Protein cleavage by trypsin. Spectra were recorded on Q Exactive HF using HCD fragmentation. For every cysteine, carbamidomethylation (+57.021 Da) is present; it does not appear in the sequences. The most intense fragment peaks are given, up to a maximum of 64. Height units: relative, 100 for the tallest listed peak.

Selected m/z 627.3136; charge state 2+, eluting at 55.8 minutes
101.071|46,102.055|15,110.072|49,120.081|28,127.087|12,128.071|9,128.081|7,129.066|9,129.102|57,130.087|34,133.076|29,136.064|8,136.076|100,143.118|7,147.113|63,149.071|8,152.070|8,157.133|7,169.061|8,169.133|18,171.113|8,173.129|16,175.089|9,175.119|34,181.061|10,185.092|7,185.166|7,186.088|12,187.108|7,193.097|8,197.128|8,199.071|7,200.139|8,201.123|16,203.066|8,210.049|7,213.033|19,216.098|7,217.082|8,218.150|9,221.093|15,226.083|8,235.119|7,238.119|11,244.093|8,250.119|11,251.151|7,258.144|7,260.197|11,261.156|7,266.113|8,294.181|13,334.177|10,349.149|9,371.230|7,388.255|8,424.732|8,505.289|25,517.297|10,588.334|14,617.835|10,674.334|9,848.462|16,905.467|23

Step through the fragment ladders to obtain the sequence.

The precursor, m/z 627.3136 with charge state 2+, has neutral mass 1252.613 Da.

y series, read from the C-terminus, beginning at water plus a proton (19.018):
y1 147.113: +128.095 = K
y2 260.197: +113.084 = L/I
y3 388.255: +128.058 = Q
y4 517.297: +129.042 = E
y5 588.334: +71.037 = A
y7 848.462: +260.128 = a mass that would fit L/I + M(+15.99), or P + Y
y8 905.467: +57.005 = G
Subtracting the last y ion from MH+: 348.15 = a stretch of undetermined residues

Here is the b series, read from the N-terminus and starting from a proton (1.007):
b2 221.093: +220.086 = a mass that would fit G + Y
b3 349.149: +128.056 = Q

Partial sequence: {220.086}QG{260.128}AEQLK. L is written for L/I.

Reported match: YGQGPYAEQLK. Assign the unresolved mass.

- YG: calculated 220.085, observed 220.086
- PY: calculated 260.116, observed 260.128
Peptide mass: 1252.609 Da (calculated).

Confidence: near certain, 99%
Interpreted peaks: 136.076 immonium Y | 147.113 y1 | 129.102 y1-H2O | 101.071 immonium Q | 130.087 y1-NH3 | 905.467 y8 | 848.462 y7 | 102.055 immonium E | 221.093 b2 | 588.334 y5 | 260.197 y2 | 517.297 y4 | 349.149 b3 | 424.732 y7²⁺ | 388.255 y3 | 193.097 a2 | 371.230 y3-NH3